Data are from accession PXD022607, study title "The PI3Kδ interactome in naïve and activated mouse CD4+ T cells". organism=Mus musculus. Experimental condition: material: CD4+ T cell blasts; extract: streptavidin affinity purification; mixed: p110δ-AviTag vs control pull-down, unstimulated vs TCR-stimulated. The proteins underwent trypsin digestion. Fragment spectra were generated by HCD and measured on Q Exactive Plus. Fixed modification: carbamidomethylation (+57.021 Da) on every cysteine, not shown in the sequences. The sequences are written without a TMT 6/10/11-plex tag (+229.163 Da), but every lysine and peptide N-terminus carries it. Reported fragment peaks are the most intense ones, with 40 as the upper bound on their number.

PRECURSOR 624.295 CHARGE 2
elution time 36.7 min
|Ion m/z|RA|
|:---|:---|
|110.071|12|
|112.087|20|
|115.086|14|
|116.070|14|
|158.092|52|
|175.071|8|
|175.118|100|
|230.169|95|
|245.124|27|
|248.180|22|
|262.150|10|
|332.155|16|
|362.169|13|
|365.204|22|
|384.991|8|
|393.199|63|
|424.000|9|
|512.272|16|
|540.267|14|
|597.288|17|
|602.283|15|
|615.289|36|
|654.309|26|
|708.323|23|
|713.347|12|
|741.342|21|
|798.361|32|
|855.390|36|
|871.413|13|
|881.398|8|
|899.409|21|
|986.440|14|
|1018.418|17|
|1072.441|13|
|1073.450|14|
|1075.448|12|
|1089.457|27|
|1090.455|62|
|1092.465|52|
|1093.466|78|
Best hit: M[Dioxidation]FGGSGTSSR (prob. 90%)
Modified residues: dioxidation on M1
Molecular formula: C47[13C]4H83N14[15N]O19S
Calculated monoisotopic mass: 1246.5815 Da
Matched intensity: 65%
Taxon: Mus musculus
Residues whose order the peaks leave open: none
Peak identities: {"175.12": "y1", "230.17": "intact tag", "393.20": "b1", "158.09": "y1-NH3", "855.39": "y9", "615.29": "parent-H2O++", "798.36": "b6", "245.12": "y2-NH3", "654.31": "b4", "708.32": "y8", "365.20": "a1", "741.34": "b5", "899.41": "b7", "112.09": "Imm-R-NH3", "597.29": "b3", "332.16": "y3-NH3", "512.27": "a2", "986.44": "b8", "540.27": "b2", "871.41": "a7", "713.35": "a5", "262.15": "y2", "881.40": "b7-H2O", "175.07": "internal-SS"}